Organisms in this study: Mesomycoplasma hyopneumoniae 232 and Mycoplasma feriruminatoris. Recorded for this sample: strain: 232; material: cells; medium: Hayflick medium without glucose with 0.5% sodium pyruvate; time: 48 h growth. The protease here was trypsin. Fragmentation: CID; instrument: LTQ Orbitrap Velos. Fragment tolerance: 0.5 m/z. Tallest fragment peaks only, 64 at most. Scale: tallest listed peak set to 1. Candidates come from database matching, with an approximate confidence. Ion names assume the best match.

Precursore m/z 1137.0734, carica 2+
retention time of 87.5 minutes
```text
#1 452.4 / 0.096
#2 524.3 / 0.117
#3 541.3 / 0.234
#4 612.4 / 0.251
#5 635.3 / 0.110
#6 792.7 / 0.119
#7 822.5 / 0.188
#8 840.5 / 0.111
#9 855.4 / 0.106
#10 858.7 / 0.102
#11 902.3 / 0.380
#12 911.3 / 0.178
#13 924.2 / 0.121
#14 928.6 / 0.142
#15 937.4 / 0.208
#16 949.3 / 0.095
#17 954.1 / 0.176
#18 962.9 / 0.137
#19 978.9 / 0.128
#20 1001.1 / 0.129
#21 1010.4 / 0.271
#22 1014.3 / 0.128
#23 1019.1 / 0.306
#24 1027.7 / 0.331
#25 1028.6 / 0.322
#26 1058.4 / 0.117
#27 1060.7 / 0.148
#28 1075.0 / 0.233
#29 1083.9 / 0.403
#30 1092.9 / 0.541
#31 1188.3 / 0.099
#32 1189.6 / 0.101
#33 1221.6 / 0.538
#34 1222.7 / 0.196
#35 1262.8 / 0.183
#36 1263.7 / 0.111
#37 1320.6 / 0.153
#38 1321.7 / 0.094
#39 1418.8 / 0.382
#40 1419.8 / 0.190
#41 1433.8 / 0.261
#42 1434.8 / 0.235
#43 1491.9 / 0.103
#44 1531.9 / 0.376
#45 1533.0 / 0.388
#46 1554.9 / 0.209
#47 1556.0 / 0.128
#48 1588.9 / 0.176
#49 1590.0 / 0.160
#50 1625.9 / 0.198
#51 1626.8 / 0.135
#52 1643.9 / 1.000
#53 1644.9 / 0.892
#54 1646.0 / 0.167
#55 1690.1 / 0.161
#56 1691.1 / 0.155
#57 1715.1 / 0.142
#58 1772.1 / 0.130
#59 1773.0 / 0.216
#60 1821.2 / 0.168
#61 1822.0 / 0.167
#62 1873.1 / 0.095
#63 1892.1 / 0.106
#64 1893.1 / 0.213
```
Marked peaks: 855.4 y8, 1221.6 y11, 1320.6 y12, 1433.8 y13, 1643.9 y15, 1715.1 y16, 1873.1 y18, 840.5 b9, 1189.6 b12, 1418.8 b14, 1531.9 b15, 1588.9 b16, 1690.1 b17, 911.3 b18²⁺, 1892.1 b19, 1625.9 y15-H2O, 541.3 b6-H2O, 612.4 b7-H2O, 822.5 b9-H2O, 1262.8 a13, 1092.9 b21²⁺ or y21-H2O²⁺, 1222.7 y11 13C, 1321.7 y12 13C, 1419.8 b14 13C, 1434.8 y13 13C, 1533.0 b15 13C, 1590.0 b16 13C, 1644.9 y15 13C, 1691.1 b17 13C
Candidate: ASIETGAPILVHTQLGTMAYEA
ID confidence: 0.99
Formula: C100H161N25O33S | Monoisotopic mass: 2272.1409 Da | Matched intensity: 56% | Backbone bonds with an ion: 13 of 21 | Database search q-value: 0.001 | Protein's organism: Mesomycoplasma hyopneumoniae | Precursor neutral mass: 2272.132 Da | Residues whose order the peaks leave open: A1-E4, T5-G6, P8-I9, T13-Q14, Y20-A22